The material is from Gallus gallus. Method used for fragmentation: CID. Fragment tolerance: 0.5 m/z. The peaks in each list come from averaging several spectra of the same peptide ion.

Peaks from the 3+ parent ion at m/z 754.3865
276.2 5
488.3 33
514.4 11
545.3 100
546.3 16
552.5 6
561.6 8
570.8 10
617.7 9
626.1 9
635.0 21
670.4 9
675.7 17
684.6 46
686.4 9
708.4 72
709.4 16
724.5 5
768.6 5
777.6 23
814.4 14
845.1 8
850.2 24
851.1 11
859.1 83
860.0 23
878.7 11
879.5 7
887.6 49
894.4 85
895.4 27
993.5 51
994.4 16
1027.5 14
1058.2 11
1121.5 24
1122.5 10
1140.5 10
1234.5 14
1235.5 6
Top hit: LDKDTLQNVLQVWYGPDEK [99%]
PTMs: none
Elemental formula: C102H157N25O33
Intensity explained: 86%
Cleavages seen: 12 of 18
Protein: Vitellogenin-1 (VTG1, P87498)
Residues: 743-761
Order not fixed by the main ion series: L1-T5, N8-V9, P16-D17
Fragment ions: [(276.2, "y2"), (488.3, "y4"), (514.4, "b9^2"), (545.3, "y5"), (546.3, "y5 M+1"), (552.5, "y9-18^2"), (561.6, "y9^2"), (570.8, "b10^2"), (617.7, "y10^2"), (635.0, "b11^2"), (684.6, "b12^2"), (686.4, "b6"), (708.4, "y6"), (709.4, "y6 M+1"), (724.5, "y12^2"), (768.6, "b13-18^2"), (777.6, "b13^2"), (814.4, "b7"), (845.1, "y14^2"), (859.1, "b14^2"), (878.7, "b15-18^2"), (887.6, "b15^2"), (894.4, "y7"), (993.5, "y8"), (994.4, "y8 M+1"), (1027.5, "b9"), (1058.2, "b18^2"), (1121.5, "y9"), (1122.5, "y9 M+1"), (1140.5, "b10"), (1234.5, "y10"), (1235.5, "y10 M+1")]